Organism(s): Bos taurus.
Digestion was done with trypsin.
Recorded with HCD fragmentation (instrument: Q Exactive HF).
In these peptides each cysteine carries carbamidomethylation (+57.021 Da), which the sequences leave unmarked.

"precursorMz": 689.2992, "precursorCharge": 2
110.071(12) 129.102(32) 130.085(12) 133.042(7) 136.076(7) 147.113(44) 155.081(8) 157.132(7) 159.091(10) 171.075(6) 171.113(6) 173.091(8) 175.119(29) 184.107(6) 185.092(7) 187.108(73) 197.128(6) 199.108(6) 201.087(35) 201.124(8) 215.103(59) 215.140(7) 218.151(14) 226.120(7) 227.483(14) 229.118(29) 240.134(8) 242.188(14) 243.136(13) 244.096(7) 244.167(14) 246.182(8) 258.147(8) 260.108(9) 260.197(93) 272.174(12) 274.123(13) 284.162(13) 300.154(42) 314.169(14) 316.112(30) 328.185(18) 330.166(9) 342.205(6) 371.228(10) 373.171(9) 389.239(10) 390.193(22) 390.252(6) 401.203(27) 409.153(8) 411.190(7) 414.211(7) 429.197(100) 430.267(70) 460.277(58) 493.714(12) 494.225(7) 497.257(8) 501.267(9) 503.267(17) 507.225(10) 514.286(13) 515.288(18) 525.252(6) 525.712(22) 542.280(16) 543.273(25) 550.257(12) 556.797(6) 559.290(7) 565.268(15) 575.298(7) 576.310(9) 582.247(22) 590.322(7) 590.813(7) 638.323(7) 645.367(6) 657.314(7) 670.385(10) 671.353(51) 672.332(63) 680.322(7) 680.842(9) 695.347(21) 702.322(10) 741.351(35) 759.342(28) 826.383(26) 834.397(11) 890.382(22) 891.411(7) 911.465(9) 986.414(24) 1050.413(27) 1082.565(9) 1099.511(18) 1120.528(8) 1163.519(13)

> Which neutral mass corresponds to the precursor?
Applying (m/z − 1.00728) × 2 yields 1376.584 Da.

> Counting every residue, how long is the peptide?
Its length is 12 residues.

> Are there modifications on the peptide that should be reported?
Yes. What should be reported: oxidation on M10.

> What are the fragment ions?
147.113 -> y1, 218.151 -> y2, 494.225 -> y4, 565.268 -> y5, 702.322 -> y6, 759.342 -> y7, 890.382 -> y8, 1050.413 -> y9, 525.712 -> y9++, 1163.519 -> y10, 582.247 -> y10++, 215.103 -> b2, 328.185 -> b3, 129.102 -> y1-H2O, 130.085 -> y1-NH3, 201.124 -> y2-NH3, 501.267 -> y5-CH4SO, 638.323 -> y6-CH4SO, 695.347 -> y7-CH4SO, 826.383 -> y8-CH4SO, 986.414 -> y9-CH4SO, 493.714 -> y9-CH4SO++, 550.257 -> y10-CH4SO++, 187.108 -> a2, 110.071 -> immonium H, 133.042 -> immonium C(cam)

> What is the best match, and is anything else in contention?
  DVLCMGHAEM[Oxidation]AK: 99%

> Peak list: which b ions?
b2 and b3.

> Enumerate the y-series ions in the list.
y1, y2, y4, y5, y6, y7, y8, y9 and y10.